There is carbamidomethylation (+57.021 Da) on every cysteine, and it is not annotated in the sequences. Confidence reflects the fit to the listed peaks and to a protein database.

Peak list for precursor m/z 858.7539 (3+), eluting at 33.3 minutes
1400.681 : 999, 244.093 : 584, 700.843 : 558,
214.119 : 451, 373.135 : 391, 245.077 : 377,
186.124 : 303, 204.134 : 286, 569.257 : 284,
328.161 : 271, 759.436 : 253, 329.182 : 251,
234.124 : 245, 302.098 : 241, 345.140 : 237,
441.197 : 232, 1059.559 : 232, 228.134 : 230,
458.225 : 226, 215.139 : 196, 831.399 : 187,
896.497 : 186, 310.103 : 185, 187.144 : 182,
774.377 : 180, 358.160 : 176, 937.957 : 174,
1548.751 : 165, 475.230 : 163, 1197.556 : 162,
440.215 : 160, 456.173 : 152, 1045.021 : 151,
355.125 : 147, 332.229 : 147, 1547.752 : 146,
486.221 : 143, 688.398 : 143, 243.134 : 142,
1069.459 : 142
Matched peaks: 204.134 -> y2, 332.229 -> y3, 688.398 -> y6, 759.436 -> y7, 896.497 -> y8, 1059.559 -> y9, 700.843 -> y12 2+, 1547.752 -> y13, 774.377 -> y13 2+, 831.399 -> y14 2+, 937.957 -> y16 2+, 1045.021 -> y18 2+, 244.093 -> b3, 373.135 -> b4, 486.221 -> b5, 1400.681 -> b13, 186.124 -> y2-H2O, 355.125 -> b4-H2O, 569.257 -> b6-H2O, 345.140 -> a4, 458.225 -> a5, 187.144 -> internal LT-CO, 214.119 -> internal NV, 215.139 -> internal LT, 228.134 -> internal IN, 243.134 -> internal EL, 245.077 -> internal DE, 302.098 -> internal GDE, 328.161 -> internal NVN, 329.182 -> internal TIN, 358.160 -> internal DEL, 475.230 -> internal NVNF, 1548.751 -> y13 isotope
First choice: AGDELTINVNFPEDYHAENLKGK - secure
Modifications: none
Monoisotopic mass: 2573.2398 Da
Mass error: +0.0 ppm
Protein: Trigger factor (tig, B6EHK2)

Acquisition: The sample under study is from Aliivibrio salmonicida LFI1238. Sample conditions: strain: LFI1238; medium: minimal medium with 1% beta-chitin as sole carbon source; time: mid-exponential phase. Proteins were proteolysed with trypsin. The mass spectrometer used was Q Exactive, with HCD as the fragmentation method.